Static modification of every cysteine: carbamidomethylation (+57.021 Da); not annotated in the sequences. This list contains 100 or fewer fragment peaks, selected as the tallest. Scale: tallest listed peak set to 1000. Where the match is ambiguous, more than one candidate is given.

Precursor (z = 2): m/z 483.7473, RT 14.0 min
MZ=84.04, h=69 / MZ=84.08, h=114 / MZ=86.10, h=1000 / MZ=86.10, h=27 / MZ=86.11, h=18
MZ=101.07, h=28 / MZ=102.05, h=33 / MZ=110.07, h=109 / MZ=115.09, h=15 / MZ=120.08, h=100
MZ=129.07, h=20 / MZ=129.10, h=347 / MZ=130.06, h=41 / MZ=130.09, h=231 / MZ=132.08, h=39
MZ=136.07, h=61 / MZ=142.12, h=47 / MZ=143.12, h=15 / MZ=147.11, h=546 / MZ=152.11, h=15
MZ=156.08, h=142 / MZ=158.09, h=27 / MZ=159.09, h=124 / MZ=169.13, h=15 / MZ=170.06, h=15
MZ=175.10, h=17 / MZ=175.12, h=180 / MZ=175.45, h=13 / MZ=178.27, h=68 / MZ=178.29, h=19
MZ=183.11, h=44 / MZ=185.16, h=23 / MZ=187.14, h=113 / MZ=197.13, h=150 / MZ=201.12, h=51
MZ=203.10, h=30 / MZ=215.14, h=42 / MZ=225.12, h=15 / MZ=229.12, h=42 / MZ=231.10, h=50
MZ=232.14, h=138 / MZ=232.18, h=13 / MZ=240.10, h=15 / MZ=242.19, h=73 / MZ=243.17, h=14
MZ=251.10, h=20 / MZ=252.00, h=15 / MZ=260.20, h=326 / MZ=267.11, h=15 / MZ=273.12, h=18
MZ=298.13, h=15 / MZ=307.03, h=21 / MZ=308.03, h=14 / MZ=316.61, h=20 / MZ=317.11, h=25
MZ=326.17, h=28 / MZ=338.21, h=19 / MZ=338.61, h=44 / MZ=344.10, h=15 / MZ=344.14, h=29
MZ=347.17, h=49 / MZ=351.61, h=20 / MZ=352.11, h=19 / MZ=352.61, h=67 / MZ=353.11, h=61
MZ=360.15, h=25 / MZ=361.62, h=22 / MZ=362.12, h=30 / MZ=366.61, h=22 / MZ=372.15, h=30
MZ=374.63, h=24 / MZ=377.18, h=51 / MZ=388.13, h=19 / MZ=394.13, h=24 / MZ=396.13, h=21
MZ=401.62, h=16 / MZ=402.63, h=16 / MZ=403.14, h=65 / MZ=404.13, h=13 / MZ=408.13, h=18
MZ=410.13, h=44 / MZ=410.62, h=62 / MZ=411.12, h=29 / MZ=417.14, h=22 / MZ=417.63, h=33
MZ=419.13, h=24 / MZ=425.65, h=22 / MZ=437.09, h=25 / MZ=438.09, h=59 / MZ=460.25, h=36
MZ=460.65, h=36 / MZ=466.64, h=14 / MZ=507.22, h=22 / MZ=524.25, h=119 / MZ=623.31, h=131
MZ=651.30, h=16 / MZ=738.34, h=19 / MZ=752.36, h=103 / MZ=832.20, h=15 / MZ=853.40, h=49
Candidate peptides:
* ITEVFSDR (99%)
Molecular formula: C42H67N11O15 | Precursor error: -1.8 ppm | Bonds covered: 6 of 7 | Protein match: Alpha-1-antiproteinase (SERPINA1, P34955) | Position in protein: 330-337 | Peptide ends: one end was not made by the enzyme | Residues the ladder does not order: S6-D7
What each peak is:
86.10,imm L/I
175.12,y1
197.13,b2-H2O
623.31,y5
524.25,y4
187.14,a2
752.36,y6
120.08,imm F
84.04,imm E-H2O
377.18,y3
853.40,y7
215.14,b2
102.05,imm E
326.17,b3-H2O
158.09,y1-NH3
360.15,y3-NH3
507.22,y4-NH3
273.12,y2-NH3

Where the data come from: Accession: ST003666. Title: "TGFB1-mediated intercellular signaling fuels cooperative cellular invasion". The sample analysed here came from Homo sapiens. Recorded for this sample: material: conditioned medium; strain: follower subpopulation. Digestion: trypsin. The measurements used Thermo Orbitrap Fusion Lumos Tribrid as the mass spectrometer and HCD for fragmentation.